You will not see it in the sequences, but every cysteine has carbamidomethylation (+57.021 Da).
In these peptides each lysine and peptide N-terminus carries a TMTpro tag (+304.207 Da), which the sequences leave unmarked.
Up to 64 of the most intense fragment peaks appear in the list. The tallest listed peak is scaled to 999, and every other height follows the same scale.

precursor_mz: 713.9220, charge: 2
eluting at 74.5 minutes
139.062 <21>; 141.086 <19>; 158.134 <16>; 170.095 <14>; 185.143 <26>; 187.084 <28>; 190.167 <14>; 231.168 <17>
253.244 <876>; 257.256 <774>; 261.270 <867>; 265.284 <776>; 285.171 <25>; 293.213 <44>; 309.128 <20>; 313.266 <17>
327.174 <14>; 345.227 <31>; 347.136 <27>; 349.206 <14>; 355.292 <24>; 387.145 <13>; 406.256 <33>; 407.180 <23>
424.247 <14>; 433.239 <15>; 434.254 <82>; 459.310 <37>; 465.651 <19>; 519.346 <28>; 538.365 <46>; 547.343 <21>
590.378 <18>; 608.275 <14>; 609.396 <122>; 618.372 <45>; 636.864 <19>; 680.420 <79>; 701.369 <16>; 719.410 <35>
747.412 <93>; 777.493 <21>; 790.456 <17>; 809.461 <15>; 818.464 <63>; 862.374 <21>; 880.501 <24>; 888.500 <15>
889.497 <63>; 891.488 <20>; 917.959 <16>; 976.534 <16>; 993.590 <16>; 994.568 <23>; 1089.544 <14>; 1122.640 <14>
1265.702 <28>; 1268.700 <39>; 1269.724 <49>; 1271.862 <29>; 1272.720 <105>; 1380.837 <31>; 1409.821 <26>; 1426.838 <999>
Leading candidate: ELAEAASK
How sure: good
Also possible: none found
Mass error: -2.1 ppm
Cleavages seen: 7 of 7
Protein: Periphilin-1 isoform X10 (Pphln1, A0A9J7F9B7)
Position in protein: 262-269
Taxon: Cricetulus griseus
Residues whose order the peaks leave open: none
Peak annotations: p 1426.838; y3 609.396; b4 747.412; b1 434.254; y4 680.420; b5 818.464; b6 889.497; b3 618.372; a1 406.256; a2 519.346; y6 880.501; b2 547.343; a3 590.378; a5 790.456; y7 993.590; b7 976.534; y5 809.461

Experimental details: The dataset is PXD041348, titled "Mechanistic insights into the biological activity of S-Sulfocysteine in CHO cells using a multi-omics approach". Sample: Cricetulus griseus. Protease: trypsin. Measurements were performed with timsTOF Pro as the instrument.